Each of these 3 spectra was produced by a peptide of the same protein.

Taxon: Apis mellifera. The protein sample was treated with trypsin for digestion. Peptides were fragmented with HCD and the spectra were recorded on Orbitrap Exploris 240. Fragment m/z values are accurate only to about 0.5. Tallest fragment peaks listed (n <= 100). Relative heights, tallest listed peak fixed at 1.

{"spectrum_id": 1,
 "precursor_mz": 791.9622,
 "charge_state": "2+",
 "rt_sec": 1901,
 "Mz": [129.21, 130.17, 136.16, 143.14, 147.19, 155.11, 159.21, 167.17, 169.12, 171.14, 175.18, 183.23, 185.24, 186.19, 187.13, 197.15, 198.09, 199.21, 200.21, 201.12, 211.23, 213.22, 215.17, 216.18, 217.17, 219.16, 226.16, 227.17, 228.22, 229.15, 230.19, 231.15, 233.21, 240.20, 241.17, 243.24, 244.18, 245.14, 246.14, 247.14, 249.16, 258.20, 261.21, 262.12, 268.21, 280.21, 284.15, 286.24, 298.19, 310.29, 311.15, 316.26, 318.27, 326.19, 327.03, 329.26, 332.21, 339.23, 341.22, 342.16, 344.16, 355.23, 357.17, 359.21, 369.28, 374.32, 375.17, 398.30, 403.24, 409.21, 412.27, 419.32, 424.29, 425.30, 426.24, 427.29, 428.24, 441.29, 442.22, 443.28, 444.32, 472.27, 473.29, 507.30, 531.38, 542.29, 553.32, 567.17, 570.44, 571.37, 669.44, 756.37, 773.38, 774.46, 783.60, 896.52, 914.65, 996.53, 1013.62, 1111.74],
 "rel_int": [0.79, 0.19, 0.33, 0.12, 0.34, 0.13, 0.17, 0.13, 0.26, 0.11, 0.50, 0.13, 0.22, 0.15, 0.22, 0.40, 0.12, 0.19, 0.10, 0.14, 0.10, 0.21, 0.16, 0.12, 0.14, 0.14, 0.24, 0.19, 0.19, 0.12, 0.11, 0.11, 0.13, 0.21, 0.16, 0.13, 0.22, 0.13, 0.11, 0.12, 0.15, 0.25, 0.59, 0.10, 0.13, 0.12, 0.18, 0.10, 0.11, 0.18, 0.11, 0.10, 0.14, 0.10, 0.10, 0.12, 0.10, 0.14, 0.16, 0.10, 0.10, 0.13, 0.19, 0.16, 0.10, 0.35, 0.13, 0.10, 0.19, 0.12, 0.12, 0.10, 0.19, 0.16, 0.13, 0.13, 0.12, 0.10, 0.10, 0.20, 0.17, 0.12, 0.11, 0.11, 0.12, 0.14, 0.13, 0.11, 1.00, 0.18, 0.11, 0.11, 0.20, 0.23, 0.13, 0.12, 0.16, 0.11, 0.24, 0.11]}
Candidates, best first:
* KETITNINVPVLNK (prob. 0.99)
Marked peaks:
129.21  y1-H2O
147.19  y1
240.20  b2-H2O
243.24  y2-H2O
244.18  y2-NH3
258.20  b2
261.21  y2
341.22  b3-H2O
359.21  b3
374.32  y3
375.17  y3 isotope
472.27  b4
570.44  y5
571.37  y5 isotope
669.44  y6 or b6-H2O
896.52  y8 or b8-H2O
1013.62  b9
1111.74  y10

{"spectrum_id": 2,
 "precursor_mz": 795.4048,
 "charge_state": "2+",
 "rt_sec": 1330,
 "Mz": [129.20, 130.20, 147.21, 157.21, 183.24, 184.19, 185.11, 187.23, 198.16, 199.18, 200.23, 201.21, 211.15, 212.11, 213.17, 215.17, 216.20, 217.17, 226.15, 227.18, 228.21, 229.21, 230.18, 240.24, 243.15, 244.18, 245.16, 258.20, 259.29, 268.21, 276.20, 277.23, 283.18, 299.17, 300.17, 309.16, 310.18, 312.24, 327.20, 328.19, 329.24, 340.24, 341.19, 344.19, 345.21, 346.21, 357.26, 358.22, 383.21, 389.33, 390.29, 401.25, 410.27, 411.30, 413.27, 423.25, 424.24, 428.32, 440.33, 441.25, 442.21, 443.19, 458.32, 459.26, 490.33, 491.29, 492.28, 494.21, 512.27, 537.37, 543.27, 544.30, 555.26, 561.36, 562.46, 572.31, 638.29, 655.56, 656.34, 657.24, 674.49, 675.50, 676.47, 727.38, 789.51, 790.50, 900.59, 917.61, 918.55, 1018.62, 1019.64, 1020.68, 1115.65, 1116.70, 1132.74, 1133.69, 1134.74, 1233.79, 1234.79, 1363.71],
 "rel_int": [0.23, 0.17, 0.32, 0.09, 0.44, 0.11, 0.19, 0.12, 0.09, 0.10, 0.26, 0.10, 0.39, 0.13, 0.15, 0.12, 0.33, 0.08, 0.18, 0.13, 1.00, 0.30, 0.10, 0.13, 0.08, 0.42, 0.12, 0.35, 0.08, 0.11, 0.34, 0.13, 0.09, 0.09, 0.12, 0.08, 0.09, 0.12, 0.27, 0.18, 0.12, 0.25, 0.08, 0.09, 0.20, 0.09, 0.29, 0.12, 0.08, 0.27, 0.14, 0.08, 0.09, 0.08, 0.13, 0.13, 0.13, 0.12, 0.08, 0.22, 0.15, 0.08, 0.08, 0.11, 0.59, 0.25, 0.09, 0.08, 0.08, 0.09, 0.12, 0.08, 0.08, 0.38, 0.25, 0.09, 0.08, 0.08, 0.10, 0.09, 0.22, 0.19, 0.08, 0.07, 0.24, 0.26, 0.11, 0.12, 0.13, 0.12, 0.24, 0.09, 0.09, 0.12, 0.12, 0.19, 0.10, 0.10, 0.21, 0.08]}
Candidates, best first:
* LNETNTQDLATLEK (prob. 0.99)
Marked peaks:
129.20  y1-H2O
147.21  y1
200.23  a2
211.15  b2-NH3
228.21  b2
258.20  y2-H2O
276.20  y2
340.24  b3-NH3
357.26  b3
389.33  y3
440.33  b4-H2O
441.25  b4-NH3
458.32  b4
490.33  y4
491.29  y4 isotope
555.26  b5-NH3
561.36  y5
572.31  b5
655.56  b6-H2O
656.34  b6-NH3
674.49  y6
789.51  y7
917.61  y8
1018.62  y9
1115.65  y10-NH3
1132.74  y10
1233.79  y11

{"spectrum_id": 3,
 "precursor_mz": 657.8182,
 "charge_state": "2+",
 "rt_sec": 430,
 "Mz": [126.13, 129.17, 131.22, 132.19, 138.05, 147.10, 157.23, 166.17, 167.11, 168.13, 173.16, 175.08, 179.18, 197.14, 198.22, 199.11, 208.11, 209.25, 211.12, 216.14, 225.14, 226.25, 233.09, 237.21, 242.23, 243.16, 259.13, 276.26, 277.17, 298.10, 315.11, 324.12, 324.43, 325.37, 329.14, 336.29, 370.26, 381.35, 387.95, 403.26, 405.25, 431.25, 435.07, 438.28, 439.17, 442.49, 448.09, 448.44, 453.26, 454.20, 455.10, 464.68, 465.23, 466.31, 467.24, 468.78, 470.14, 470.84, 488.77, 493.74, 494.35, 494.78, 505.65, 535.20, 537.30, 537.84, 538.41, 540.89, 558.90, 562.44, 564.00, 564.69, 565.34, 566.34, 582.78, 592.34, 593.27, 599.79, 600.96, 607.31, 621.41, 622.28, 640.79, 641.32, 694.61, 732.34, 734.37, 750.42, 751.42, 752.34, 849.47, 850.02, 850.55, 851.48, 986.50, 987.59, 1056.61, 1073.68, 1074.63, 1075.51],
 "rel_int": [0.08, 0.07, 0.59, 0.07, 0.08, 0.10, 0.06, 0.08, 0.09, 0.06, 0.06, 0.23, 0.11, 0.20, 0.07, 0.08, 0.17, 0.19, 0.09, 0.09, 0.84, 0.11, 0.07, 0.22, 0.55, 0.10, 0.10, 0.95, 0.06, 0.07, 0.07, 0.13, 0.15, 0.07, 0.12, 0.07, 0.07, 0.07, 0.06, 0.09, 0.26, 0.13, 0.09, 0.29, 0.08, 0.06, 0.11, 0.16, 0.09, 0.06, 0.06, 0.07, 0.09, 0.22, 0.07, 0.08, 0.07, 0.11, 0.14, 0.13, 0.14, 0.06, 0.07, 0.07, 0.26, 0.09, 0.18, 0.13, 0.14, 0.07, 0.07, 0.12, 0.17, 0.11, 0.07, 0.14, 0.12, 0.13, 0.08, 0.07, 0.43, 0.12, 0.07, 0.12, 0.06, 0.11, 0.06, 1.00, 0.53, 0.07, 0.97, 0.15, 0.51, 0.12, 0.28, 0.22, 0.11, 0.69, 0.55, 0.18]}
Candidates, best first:
* LQSHVESEETR (prob. 0.99)
Marked peaks:
157.23  y1-H2O
175.08  y1
225.14  b2-NH3
242.23  b2
276.26  y2
329.14  b3
405.25  y3
438.28  a4
466.31  b4
467.24  b4 isotope
565.34  b5
621.41  y5
622.28  y5 isotope
732.34  y6-H2O
750.42  y6
751.42  y6 isotope
849.47  y7
986.50  y8
987.59  y8 isotope
1073.68  y9
1074.63  y9 isotope

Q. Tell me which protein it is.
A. Kinectin isoform X1 (LOC409414, A0A7M7L2R2).

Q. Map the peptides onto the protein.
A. KETITNINVPVLNK (209-222), LQSHVESEETR (1004-1014), LNETNTQDLATLEK (1080-1093).

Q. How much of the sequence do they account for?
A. 39/1272 residues (3%).